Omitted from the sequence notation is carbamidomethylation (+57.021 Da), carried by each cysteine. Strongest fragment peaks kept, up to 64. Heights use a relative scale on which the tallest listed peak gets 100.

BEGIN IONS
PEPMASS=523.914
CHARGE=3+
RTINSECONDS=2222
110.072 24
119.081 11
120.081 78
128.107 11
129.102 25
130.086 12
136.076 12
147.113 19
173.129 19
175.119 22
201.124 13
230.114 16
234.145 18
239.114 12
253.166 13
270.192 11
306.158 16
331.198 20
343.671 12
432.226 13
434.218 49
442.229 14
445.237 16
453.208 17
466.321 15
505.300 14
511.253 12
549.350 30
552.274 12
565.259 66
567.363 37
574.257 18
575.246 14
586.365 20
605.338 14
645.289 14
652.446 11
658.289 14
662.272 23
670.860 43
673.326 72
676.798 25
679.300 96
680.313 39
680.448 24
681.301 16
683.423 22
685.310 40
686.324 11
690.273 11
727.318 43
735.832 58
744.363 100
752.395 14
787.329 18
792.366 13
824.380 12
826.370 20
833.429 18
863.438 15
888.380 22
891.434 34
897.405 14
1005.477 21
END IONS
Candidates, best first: {"VTNRSDAFNMQMR": 0.99}
Mods: none | Theoretical neutral mass: 1568.7188 Da | Explained intensity: 52% | Backbone bonds with an ion: 9 of 12 | Source protein: Lysine-specific demethylase 5A (KDM5A, P29375) | Protein's organism: Homo sapiens | Observed mass: 1568.720 Da
Matched peaks:
- F immonium, 120.081
- a2, 173.129
- y1, 175.119
- b2, 201.124
- y2, 306.158
- y3, 434.218
- y4, 565.259
- y5-NH3, 662.272
- b6, 673.326
- y11-NH3^2, 676.798
- y5, 679.300
- y11^2, 685.310
- y12-NH3^2, 727.318
- y12^2, 735.832
- b7, 744.363
- y6, 826.370
- a8, 863.438
- b8, 891.434
- y7, 897.405
- b9, 1005.477

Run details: Derived from Homo sapiens. The sample: strain: U2OS; treatment: hydroxyurea; time: 2 h; extract: His10-SUMO-2 conjugate purification (denaturing). The peptides come from proteins digested with trypsin. Fragmentation type: HCD.